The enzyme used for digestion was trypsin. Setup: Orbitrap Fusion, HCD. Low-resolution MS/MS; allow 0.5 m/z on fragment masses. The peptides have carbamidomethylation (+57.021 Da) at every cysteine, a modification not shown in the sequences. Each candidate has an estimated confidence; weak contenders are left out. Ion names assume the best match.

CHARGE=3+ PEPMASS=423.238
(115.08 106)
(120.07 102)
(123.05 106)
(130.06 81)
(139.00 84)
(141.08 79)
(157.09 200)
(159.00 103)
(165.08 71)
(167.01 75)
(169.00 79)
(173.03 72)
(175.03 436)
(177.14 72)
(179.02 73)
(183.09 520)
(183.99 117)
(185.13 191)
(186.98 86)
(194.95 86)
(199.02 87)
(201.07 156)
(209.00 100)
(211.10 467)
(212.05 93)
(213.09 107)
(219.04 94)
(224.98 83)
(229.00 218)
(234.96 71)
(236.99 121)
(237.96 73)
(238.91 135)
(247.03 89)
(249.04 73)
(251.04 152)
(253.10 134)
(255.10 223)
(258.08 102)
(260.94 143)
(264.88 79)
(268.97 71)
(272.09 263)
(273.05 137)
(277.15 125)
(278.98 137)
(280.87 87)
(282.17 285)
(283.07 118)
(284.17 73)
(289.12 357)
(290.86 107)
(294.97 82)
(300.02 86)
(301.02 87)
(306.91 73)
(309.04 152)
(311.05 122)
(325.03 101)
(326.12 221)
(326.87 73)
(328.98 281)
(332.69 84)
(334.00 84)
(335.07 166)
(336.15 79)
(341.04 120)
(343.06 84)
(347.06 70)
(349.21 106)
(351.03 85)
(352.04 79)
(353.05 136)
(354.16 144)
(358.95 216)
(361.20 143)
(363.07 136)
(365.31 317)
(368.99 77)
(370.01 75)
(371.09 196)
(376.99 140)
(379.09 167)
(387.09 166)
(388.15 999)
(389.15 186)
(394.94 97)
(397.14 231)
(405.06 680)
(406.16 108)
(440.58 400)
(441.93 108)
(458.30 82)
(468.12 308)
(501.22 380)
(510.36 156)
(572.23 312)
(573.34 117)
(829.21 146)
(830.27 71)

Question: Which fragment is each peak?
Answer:
388.15	y3
175.03	y1
440.58	b9++
501.22	y4
289.12	y2
572.23	y5
272.09	y2-NH3
326.12	b3
229.00	b2
389.15	y3 M+1
201.07	a2
573.34	y5 M+1

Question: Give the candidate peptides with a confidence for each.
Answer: IDPLAADALVNR - confident, 99%

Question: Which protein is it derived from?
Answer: Probable UDP-N-acetylglucosamine--peptide N-acetylglucosaminyltransferase SEC (SEC, Q9M8Y0), residues 422 to 433; the same sequence is also encoded elsewhere (other genes: 3).

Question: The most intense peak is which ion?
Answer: The signal at m/z 388.15 is annotated y3: the last 3 residues (VNR), charge 1+.

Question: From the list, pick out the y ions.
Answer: y1, y2, y3, y4 and y5.

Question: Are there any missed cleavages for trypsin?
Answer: None.